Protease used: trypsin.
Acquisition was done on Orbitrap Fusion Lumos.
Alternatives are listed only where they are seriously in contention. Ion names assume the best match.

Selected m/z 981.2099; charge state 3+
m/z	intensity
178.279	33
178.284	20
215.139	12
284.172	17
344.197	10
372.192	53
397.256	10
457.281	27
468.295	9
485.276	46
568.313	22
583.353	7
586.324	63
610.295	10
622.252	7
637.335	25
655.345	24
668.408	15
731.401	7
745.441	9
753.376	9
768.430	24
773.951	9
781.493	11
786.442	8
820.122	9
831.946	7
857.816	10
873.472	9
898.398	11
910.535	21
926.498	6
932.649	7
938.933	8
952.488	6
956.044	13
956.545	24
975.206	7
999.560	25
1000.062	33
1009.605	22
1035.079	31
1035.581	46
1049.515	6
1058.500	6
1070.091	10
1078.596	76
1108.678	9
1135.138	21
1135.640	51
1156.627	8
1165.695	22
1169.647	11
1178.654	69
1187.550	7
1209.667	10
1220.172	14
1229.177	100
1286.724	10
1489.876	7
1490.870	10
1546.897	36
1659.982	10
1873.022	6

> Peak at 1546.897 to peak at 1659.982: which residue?
The two peaks differ by 113.085; this matches leucine or isoleucine (L/I), residue mass 113.084.

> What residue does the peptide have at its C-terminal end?
K, that is, lysine.

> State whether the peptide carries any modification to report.
Reportable modification: yes; cyclisation to pyroglutamate on the N-terminus.

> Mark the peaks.
284.17 -> y2 +HK, 397.26 -> y3 +L, 468.30 -> y4 +A, 668.41 -> y6 +TV, 781.49 -> y7 +L, 910.54 -> y8 +E, 1009.61 -> y9 +V, 1108.68 -> y10 +V, 1165.70 -> y11 +G, 583.35 -> y11^2, 1489.88 -> y14 +PNL, 745.44 -> y14^2, 1546.90 -> y15 +G, 773.95 -> y15^2, 1659.98 -> y16 +I, 956.04 -> y19^2 +GGH, 999.56 -> y20^2 +S, 1035.08 -> y21^2 +A, 1078.60 -> y22^2 +S, 1135.14 -> y23^2 +L, 1178.65 -> y24^2 +S, 1229.18 -> y25^2 +T, 372.19 -> b3 +[Gln->pyro-Glu]-QFL, 485.28 -> b4 +I, 586.32 -> b5 +T, 786.44 -> b7 +SL, 873.47 -> b8 +S, 1070.09 -> y22-NH3^2, 1169.65 -> y24-H2O^2, 1220.17 -> y25-H2O^2, 568.31 -> b5-H2O, 655.35 -> b6-H2O, 768.43 -> b7-H2O, 926.50 -> b9-H2O, 344.20 -> a3, 457.28 -> a4, 975.21 -> p-H2O^3, 215.14 -> IT internal, 956.55 -> y19^2 iso1, 1000.06 -> y20^2 iso1, 1035.58 -> y21^2 iso1, 1135.64 -> y23^2 iso1, 1490.87 -> y14 iso1

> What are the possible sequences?
[Gln->pyro-Glu]-QFLITSLSASGGHIGPNLGVVELTVALHK, firm, 99%

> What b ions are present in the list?
b3, b4, b5, b7 and b8.